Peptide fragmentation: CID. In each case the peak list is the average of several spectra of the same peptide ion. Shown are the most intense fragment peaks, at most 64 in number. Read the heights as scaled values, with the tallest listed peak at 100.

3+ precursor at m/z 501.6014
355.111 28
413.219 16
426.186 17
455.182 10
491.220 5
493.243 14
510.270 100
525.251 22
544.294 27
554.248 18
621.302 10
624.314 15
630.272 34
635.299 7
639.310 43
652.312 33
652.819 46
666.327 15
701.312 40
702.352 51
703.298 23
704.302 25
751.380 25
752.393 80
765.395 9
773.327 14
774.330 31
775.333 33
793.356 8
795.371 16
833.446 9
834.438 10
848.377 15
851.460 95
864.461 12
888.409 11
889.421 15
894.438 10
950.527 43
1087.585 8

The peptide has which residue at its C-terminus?
The residue is arginine (R).

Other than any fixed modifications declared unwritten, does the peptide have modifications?
Yes: carbamidomethylation on C4.

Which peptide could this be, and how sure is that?
* VVGC[Carbamidomethyl]HVVLEPHTR (confidence 0.99)

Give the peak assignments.
355.11: internal GC[Carbamidomethyl]H, 413.22: y3+, 493.24: y4-NH3+, 510.27: y4+, 544.29: y9++, 621.30: y5-H2O+, 624.31: y10++, 639.31: y5+, 652.31: b6+, 652.82: y11++, 702.35: y12++, 751.38: b7+, 752.39: y6+, 833.45: y7-H2O+, 834.44: y7-NH3+, 851.46: y7+, 864.46: b8+, 950.53: y8+, 1087.59: y9+

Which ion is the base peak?
The ion y4+ accounts for m/z 510.270: the last 4 residues (PHTR), charge 1+.